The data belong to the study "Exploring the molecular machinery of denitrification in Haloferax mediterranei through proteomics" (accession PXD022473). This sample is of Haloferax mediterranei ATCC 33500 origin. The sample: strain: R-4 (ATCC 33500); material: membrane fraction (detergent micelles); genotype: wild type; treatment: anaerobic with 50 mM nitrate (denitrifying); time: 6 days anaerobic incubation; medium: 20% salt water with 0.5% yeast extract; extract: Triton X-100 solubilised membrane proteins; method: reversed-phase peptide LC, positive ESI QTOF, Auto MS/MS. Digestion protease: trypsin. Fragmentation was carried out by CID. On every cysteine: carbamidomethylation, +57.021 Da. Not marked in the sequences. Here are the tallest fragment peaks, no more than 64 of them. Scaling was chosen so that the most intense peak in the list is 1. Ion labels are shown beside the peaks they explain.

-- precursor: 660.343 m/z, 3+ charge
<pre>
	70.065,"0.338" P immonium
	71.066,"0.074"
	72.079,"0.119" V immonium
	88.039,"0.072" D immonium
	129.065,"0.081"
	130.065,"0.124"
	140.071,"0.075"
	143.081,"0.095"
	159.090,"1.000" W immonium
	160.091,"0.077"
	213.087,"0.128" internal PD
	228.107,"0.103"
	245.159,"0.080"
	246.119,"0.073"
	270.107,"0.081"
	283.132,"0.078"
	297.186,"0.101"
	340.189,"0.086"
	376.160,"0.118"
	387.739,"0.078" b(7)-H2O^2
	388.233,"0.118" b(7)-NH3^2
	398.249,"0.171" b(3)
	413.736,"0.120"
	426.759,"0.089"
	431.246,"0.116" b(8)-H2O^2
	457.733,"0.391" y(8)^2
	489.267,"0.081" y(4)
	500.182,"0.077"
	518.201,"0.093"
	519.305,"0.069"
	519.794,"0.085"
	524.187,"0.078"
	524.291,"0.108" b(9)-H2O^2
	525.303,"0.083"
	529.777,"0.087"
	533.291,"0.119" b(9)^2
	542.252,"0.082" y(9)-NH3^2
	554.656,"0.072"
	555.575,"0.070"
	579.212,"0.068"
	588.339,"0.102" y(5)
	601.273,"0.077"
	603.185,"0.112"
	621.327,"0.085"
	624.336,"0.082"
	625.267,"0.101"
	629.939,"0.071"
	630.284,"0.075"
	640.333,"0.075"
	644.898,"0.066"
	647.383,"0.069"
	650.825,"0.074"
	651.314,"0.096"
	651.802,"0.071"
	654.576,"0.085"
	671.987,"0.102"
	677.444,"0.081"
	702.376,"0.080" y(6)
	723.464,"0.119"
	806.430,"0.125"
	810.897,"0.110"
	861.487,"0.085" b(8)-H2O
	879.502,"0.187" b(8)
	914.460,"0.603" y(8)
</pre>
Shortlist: {"QRLPPISSWPDNVNLDK": "90%"}
Monoisotopic mass: 1978.0272 Da | Bonds covered: 6 of 16 | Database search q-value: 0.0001